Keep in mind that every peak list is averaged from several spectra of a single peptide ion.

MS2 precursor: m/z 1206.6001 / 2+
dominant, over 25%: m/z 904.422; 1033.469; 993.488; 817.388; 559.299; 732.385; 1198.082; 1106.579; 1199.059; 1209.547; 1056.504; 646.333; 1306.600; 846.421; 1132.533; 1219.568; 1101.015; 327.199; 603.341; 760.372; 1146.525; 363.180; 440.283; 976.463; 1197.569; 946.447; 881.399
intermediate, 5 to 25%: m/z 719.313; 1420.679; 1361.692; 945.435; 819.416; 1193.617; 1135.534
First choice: VINIYENFLSSVESGNSPVSEK
Match confidence: 99%
Mods: none
Monoisotopic mass: 2411.1856 Da
Intensity explained: 73%
Backbone bonds with an ion: 16 of 21
Order taken from the database: V1-N3, P18-V19, S20-K22
Fragment annotation: y3 363.180, y5 559.299, y6 646.333, y7 760.372, y8 817.388, y9 904.422, y10 1033.469, y11 1132.533, y12 1219.568, y13 1306.600, b3 327.199, b4 440.283, b5 603.341, b6 732.385, b7 846.421, b8 993.488, b9 1106.579, b10 1193.617, b8-NH3 976.463, b12-H2O 1361.692, p-H2O++ 1197.569, p-NH3++ 1198.082

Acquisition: Taxon: Zea mays. Fragmentation type: CID.